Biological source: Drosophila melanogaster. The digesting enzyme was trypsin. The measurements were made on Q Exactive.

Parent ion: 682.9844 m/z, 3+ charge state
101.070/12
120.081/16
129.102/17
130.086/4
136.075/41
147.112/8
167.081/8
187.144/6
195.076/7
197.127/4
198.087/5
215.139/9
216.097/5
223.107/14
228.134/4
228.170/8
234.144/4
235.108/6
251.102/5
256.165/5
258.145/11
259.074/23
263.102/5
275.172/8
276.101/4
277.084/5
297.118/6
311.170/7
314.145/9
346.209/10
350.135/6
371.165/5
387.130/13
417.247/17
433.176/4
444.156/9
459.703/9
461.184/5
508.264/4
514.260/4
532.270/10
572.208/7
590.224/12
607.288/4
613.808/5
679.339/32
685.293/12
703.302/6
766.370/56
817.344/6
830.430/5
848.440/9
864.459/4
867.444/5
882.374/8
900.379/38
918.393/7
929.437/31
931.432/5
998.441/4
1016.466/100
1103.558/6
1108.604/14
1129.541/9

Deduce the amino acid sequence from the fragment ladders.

The precursor m/z of 682.9844 at charge 3+ translates to a neutral mass of 2045.931 Da.

Beginning at water plus a proton (19.018), read the y ions from the C-terminus:
y1 147.112: +128.094 = K
y2 275.172: +128.060 = Q
y3 346.209: +71.037 = A
y4 417.247: +71.038 = A
y5 532.270: +115.023 = D
y6 679.339: +147.069 = F
y7 766.370: +87.031 = S
y8 929.437: +163.067 = Y
y9 1016.466: +87.029 = S
y10 1129.541: +113.075 = L/I
Intact peptide (MH+) less the final y ion: 917.40 = residues left unassigned

b ions read from the N-terminal end; the starting point is a proton (1.007):
b2 277.084: +276.077 = a gap consistent with E + M(+15.99)
b? 590.224: +313.140 = residues left unassigned
b? 703.302: +113.078 = L/I
b? 817.344: +114.042 = N
b? 918.393: +101.049 = T

Sequence with mass gaps: (276.077 Da)(313.140 Da)LNTLSYSFDAAQK. Each L may be isoleucine.

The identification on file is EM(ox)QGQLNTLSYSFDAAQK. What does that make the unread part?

EM(ox) weighs 276.078, for the gap of 276.077.
QGQ weighs 313.139, for the gap of 313.140.
Whole peptide: calculated 2045.936 Da, measured 2045.931.

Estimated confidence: 99%
Ion assignments:
y1: 147.112
y2: 275.172
y3: 346.209
y4: 417.247
y5: 532.270
y6: 679.339
y7: 766.370
y8: 929.437
y9: 1016.466
y10: 1129.541
b2: 277.084
b5: 590.224
b6: 703.302
b7: 817.344
b8: 918.393
y1-H2O: 129.102
y1-NH3: 130.086
y2-NH3: 258.145
y5-H2O: 514.260
y9-H2O: 998.441
y11-NH3^2: 607.288
b2-H2O: 259.074
b3-H2O: 387.130
b4-H2O: 444.156
b5-H2O: 572.208
b6-H2O: 685.293
b8-H2O: 900.379
int(TL-CO): 187.144
int(TL-H2O): 197.127
int(NT-H2O): 198.087
int(TL): 215.139
int(NT): 216.097
int(SY-CO): 223.107
int(LN): 228.134
int(SF): 235.108
int(SY): 251.102
int(FD): 263.102
int(M(ox)Q): 276.101
int(QGQ): 314.145
int(SFD): 350.135
imm. Q: 101.070
imm. F: 120.081
imm. Y: 136.075